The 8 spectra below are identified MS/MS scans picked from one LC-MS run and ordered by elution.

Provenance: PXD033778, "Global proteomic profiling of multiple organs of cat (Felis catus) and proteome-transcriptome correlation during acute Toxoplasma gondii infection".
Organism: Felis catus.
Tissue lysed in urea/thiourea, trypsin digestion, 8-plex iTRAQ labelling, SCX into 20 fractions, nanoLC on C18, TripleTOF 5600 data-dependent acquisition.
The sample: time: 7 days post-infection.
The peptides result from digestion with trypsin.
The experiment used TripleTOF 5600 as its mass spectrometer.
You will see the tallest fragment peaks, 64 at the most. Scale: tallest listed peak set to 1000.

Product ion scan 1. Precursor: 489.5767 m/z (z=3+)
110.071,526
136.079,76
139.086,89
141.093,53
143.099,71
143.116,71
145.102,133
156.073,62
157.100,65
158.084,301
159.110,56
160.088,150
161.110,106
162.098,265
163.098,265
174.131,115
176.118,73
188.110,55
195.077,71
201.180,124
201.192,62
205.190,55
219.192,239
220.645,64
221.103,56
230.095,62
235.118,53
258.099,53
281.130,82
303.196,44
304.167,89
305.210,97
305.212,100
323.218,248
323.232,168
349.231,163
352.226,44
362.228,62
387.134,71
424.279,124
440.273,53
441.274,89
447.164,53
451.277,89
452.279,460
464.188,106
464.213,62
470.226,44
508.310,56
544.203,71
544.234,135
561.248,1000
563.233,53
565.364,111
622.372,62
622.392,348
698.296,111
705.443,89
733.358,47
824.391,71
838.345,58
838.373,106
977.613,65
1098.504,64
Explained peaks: y2 at 304.167, y3 at 464.188, y4 at 561.248, y4^2 at 281.130, y5 at 698.296, b1 at 452.279, b2 at 565.364, b3 at 622.392, y3-NH3 at 447.164, a1 at 424.279, internal-PC(cam)E at 387.134, immonium H at 110.071, intact tag at 305.212
First choice: (itraq8)-FLGM(ox)HPC(cam)ER [0.99]

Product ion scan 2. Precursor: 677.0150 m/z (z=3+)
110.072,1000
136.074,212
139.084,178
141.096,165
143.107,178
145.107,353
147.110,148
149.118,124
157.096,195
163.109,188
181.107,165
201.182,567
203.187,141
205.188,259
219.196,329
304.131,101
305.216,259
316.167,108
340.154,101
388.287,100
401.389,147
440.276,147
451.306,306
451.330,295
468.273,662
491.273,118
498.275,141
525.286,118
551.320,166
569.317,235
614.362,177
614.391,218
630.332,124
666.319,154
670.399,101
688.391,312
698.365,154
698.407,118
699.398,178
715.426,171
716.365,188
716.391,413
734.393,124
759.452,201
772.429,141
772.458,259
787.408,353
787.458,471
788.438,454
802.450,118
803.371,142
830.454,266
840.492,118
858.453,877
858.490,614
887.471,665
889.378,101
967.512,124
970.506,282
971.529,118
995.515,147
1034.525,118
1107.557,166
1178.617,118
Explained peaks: y2 at 614.391, y3 at 715.426, y4 at 772.458, y5 at 887.471, y6 at 1034.525, b1 at 468.273, b2 at 569.317, b3 at 716.391, b5 at 858.453, b6 at 995.515, b6^2 at 498.275, y3-NH3 at 698.407, y6-CH4SO at 970.506, b2-H2O at 551.320, a1 at 440.276, a3 at 688.391, immonium H at 110.072, immonium Y at 136.074
First choice: (itraq8)-YTFAAHM(ox)DGTYK(itraq8) [0.99]

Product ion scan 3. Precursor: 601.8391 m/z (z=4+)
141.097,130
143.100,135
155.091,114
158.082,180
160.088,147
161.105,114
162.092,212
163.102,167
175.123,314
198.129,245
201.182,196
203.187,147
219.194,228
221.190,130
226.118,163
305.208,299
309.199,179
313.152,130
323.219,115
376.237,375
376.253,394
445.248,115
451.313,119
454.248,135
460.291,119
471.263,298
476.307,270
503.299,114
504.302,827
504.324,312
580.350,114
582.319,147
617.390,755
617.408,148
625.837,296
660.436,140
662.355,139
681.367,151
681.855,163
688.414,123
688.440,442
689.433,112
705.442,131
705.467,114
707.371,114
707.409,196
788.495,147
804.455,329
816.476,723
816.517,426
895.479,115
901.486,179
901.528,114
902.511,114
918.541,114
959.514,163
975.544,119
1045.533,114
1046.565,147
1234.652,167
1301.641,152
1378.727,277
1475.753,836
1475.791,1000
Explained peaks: y4 at 471.263, y8 at 918.541, y9 at 975.544, y11^2 at 582.319, y12^2 at 625.837, y13 at 1378.727, y14 at 1475.753, b1 at 376.253, b2 at 504.302, b3 at 617.390, b4 at 688.440, b5 at 816.476, y4-NH3 at 454.248, y6-NH3 at 707.409, y7-NH3 at 804.455, y8-NH3 at 901.486, y10-NH3 at 1045.533, a2 at 476.307, a4 at 660.436, a5 at 788.495, internal-PQ at 226.118, internal-PQS at 313.152
First choice: (itraq8)-AQLAQLPQSTSGPPPRPQAR [0.99]

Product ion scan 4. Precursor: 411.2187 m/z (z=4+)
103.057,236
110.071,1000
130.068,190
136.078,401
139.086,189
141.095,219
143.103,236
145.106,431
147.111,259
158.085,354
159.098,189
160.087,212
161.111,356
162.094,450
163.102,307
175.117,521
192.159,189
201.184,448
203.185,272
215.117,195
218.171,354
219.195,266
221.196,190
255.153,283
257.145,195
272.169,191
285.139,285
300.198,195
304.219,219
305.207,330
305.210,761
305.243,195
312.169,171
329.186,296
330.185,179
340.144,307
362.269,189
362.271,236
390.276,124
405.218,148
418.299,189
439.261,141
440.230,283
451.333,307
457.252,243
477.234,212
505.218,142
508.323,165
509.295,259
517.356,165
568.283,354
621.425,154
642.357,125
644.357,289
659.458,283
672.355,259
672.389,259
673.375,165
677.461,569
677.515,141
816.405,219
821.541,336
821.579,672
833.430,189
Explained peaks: y1 at 175.117, y2 at 272.169, y3 at 329.186, y4 at 457.252, y7 at 833.430, b2 at 509.295, b3 at 672.355, b4^2 at 405.218, y3-NH3 at 312.169, y4-NH3 at 440.230, y5-NH3 at 568.283, y7-NH3 at 816.405, y8-NH3^2 at 477.234, a3 at 644.357, internal-GYHF at 505.218, immonium H at 110.071, immonium Y at 136.078, intact tag at 305.210
First choice: (itraq8)-FGYHFTQQGPR [0.90]

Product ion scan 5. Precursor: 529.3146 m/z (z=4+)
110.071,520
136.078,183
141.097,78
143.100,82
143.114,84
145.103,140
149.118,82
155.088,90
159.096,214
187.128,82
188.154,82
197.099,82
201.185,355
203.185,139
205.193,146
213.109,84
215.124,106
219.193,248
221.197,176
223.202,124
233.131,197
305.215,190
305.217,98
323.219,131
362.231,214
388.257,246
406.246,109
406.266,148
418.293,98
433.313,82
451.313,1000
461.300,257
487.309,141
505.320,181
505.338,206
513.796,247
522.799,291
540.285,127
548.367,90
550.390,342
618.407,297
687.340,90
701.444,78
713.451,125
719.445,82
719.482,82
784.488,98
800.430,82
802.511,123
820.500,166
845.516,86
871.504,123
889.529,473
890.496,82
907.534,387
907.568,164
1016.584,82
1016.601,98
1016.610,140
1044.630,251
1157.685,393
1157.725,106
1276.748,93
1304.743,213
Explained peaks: y1 at 451.313, y2 at 550.390, y3 at 713.451, b1 at 406.266, b2 at 505.320, b3 at 618.407, b4 at 719.445, b5 at 820.500, b6 at 907.534, b7^2 at 522.799, b8 at 1157.685, b9 at 1304.743, y8-H2O at 1276.748, b2-H2O at 487.309, b4-H2O at 701.444, b5-H2O at 802.511, b6-H2O at 889.529, b7-H2O^2 at 513.796, immonium H at 110.071, immonium Y at 136.078
First choice: (itraq8)-TVLTTSHLFPYVK(itraq8) [0.99]

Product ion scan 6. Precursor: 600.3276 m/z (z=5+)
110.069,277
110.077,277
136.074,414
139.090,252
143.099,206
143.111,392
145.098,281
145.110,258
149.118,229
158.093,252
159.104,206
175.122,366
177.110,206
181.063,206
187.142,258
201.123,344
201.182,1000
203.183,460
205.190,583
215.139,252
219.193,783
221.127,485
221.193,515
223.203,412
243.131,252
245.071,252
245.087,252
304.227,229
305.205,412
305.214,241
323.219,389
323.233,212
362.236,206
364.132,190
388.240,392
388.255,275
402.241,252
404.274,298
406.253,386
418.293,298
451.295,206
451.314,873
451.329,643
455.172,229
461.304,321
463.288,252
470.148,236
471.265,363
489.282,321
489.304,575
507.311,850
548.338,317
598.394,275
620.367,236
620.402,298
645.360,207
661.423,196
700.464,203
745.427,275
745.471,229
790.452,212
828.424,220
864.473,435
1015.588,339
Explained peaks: y1 at 451.314, y2 at 598.394, y3 at 745.471, b1 at 406.253, b2 at 507.311, b3 at 620.402, b5 at 864.473, b2-H2O at 489.304, intact tag at 305.214
First choice: (itraq8)-TTIEDLDENQLK(itraq8)DEFFK(itraq8) [0.90]

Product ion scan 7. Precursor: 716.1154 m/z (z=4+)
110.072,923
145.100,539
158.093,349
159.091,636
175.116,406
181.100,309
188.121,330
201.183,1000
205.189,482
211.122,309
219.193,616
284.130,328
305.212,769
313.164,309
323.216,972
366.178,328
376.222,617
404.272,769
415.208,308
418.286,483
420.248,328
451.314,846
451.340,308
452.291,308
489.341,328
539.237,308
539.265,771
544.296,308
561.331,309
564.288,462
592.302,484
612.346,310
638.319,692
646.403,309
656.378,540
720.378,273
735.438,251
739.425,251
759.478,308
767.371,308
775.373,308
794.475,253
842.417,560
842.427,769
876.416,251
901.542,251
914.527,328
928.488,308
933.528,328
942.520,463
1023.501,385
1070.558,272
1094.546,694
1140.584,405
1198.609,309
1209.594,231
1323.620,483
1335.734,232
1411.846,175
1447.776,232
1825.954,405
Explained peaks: y1 at 175.116, y5 at 539.265, y6 at 638.319, y7 at 775.373, y8 at 876.416, y9 at 1023.501, y10 at 1094.546, y12 at 1323.620, b1 at 404.272, b3 at 656.378, b5 at 842.427, b7^2 at 564.288, b8 at 1198.609, b10^2 at 720.378, y1-NH3 at 158.093, y14-NH3^2 at 767.371, immonium H at 110.072, immonium W at 159.091, intact tag at 305.212
First choice: (itraq8)-VHDEGVWALQVNDAFTHVYSGGR [0.99]

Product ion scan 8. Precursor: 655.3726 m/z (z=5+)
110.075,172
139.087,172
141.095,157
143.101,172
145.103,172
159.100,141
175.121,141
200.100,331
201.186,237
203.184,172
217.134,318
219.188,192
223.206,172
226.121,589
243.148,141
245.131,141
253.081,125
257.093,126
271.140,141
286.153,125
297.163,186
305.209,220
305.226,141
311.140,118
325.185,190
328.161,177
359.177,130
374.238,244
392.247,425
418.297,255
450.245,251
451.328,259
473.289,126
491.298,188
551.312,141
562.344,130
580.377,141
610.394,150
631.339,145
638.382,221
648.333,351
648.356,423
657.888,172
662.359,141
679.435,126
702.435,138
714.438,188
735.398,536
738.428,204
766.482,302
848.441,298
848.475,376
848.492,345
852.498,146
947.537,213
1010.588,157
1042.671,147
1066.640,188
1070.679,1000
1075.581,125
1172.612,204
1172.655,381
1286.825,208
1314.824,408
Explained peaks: y1 at 175.121, y4 at 450.245, y6 at 648.356, y7 at 735.398, y8 at 848.475, y9 at 947.537, y10 at 1075.581, y11 at 1172.655, b1 at 392.247, b3 at 638.382, b4 at 1070.679, b6 at 1314.824, b7^2 at 714.438, y3-NH3 at 286.153, a3 at 610.394, a6 at 1286.825, internal-AAQ at 271.140, internal-GAAQ at 328.161
First choice: (itraq8)-SVFK(itraq8)PFIFGAGAAQAPQVLSPTFGAR [0.90]